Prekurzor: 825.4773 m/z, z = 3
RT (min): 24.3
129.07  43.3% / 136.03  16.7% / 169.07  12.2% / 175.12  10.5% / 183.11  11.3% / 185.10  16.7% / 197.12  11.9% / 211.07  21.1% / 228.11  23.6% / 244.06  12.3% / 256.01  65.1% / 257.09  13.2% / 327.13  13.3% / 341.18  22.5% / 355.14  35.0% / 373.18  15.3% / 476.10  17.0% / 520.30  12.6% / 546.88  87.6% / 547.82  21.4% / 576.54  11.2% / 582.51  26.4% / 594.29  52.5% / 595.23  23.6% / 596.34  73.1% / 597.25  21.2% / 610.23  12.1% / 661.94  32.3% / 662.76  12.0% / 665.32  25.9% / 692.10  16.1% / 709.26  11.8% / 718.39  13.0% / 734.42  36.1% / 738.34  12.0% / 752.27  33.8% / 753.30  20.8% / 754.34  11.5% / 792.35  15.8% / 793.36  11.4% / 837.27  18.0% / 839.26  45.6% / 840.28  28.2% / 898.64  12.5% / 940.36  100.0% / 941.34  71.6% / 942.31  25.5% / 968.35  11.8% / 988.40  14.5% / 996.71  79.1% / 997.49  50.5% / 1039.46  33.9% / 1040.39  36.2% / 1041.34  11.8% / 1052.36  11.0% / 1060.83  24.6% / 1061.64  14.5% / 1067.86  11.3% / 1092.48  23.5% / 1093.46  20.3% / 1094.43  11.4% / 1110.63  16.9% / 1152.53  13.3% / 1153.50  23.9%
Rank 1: AAIVKPVIANDVMLVTSSAPRPPK
Certainty: 0.99
Chemical formula: C111H192N30O31S
Theoretical neutral mass: 2473.4091 Da
Matched intensity: 61%
Cleavages seen: 16 of 23
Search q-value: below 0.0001
Measured neutral mass: 2473.410 Da
Order taken from the database: A1-I3, P6-V7, A9-D11, P20-R21, P23-K24
Fragment assignments:
y9: 940.36
b11²⁺: 546.88
y19²⁺: 996.71
b12²⁺: 596.34
y9 M+1: 941.34
b3: 256.01
y5: 594.29
y8: 839.26
b4: 355.14
y10: 1039.46
y7: 752.27
b13²⁺: 661.94
y8 M+1: 840.28
y6: 665.32
a3: 228.11
y5 M+1: 595.23
b11: 1092.48
y3: 341.18
y7 M+1: 753.30
b11 M+1: 1093.46
y13²⁺: 692.10
b8: 792.35
a4: 327.13
y11: 1152.53
b14²⁺: 718.39
y10²⁺: 520.30
y17²⁺: 898.64
y2: 244.06
b14-H2O²⁺: 709.26

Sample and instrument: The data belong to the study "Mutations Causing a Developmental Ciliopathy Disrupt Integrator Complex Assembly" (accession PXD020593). Organisms in this study: Drosophila melanogaster and Homo sapiens. Protease: trypsin. Mass spectrometer used: Orbitrap Fusion. Expect fragment mass errors of up to 0.5 m/z.